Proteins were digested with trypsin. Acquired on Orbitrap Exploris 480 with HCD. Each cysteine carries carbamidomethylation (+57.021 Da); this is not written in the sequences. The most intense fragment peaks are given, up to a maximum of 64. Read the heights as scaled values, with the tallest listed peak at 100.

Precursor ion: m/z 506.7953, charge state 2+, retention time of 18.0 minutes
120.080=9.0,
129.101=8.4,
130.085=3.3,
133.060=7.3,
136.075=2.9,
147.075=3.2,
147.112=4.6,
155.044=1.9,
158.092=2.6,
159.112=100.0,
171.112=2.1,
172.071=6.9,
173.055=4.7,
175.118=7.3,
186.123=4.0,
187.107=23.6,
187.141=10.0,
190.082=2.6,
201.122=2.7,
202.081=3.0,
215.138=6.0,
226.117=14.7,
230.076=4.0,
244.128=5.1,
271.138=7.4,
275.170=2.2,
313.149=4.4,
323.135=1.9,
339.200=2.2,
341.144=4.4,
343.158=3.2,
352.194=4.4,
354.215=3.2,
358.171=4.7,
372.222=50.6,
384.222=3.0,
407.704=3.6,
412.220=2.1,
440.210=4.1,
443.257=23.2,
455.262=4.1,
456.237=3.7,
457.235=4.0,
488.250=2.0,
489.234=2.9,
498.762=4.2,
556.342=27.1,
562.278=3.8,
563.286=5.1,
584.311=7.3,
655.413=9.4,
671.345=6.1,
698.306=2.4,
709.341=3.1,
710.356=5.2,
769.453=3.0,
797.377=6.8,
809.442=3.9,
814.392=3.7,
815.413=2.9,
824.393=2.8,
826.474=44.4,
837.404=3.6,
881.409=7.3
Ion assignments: 147.112 y1, 275.170 y2, 372.222 y3, 443.257 y4, 556.342 y5, 655.413 y6, 769.453 y7, 826.474 y8, 187.107 b2, 244.128 b3, 358.171 b4, 457.235 b5, 129.101 y1-18, 130.085 y1-17, 354.215 y3-18, 809.442 y8-17, 226.117 b3-18, 341.144 b4-17, 440.210 b5-17, 159.112 a2, 172.071 internal GN, 271.138 internal VGN, 384.222 internal GNVI
Putative peptide: SVGNVIAPQK - very strong, 99%
Molecular formula: C44H77N13O14
Calculated mass: 1011.5713 Da
Error: +4.7 ppm
Backbone bonds with an ion: 8 of 9
Neutral mass: 1011.576 Da